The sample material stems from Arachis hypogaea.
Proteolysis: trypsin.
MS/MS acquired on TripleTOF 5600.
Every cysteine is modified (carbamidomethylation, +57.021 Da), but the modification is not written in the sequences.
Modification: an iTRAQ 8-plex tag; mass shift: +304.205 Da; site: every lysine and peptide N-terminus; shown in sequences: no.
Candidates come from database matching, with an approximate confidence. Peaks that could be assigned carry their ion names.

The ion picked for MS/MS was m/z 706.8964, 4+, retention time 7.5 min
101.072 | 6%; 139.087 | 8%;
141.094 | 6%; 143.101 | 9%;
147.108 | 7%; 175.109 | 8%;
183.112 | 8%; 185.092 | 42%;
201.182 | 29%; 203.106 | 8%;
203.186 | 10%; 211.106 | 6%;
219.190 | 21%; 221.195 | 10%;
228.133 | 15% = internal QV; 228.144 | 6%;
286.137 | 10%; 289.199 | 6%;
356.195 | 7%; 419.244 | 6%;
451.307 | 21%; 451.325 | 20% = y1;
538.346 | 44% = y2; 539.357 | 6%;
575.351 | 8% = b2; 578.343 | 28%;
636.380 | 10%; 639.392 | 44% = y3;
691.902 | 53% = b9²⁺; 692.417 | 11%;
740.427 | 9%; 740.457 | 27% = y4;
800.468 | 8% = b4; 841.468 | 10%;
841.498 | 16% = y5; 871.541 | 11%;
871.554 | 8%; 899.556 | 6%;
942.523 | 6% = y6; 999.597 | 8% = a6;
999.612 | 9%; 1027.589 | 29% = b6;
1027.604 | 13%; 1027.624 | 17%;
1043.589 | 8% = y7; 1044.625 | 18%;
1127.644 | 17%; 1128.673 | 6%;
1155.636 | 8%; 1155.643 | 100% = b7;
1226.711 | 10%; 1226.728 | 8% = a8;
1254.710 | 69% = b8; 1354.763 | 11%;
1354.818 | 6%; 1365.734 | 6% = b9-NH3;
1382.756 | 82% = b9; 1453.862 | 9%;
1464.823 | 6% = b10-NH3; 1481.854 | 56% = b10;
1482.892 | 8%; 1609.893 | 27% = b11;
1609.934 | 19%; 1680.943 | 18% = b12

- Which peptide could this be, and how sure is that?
  NRPQVQQVQVQATTTTTTSK
How sure: confident, 99%

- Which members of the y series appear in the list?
  y1, y2, y3, y4, y5, y6 and y7.